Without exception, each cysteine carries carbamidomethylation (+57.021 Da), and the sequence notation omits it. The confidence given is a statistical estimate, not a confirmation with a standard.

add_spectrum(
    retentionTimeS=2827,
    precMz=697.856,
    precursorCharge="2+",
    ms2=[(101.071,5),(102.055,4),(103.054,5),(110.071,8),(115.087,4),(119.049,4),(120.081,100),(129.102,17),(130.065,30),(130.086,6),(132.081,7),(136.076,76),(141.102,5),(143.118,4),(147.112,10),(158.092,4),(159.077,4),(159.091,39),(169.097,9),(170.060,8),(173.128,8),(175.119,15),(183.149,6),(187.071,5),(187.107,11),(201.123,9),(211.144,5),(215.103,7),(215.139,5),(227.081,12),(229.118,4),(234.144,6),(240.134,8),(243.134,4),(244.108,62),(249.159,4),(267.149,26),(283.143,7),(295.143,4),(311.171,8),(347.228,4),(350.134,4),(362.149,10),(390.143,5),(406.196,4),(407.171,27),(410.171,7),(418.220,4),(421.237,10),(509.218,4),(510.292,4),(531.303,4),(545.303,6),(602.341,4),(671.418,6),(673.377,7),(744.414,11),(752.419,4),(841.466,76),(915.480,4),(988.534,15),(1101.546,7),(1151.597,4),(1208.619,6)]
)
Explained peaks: 175.119 y1 +R; 418.220 y3 +GW; 531.303 y4 +L; 602.341 y5 +A; 673.377 y6 +A; 744.414 y7 +A; 841.466 y8 +P; 421.237 y8²⁺; 988.534 y9 +F; 1151.597 y10 +Y; 1208.619 y11 +G; 244.108 b2 +WG; 407.171 b3 +Y; 158.092 y1-NH3; 141.102 internal PA-CO; 169.097 internal PA; 240.134 internal PAA; 311.171 internal PAAA; 120.081 imm(F); 136.076 imm(Y); 159.091 imm(W)
Candidate: WGYFPAAALGWR
Match confidence: very high, 99%
Also possible: none in contention
Chemical formula: C70H91N17O14; Monoisotopic mass: 1393.6931 Da; Matched intensity: 62%

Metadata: Peptides were generated by digestion with trypsin. Instrument = Q Exactive; fragmentation = HCD.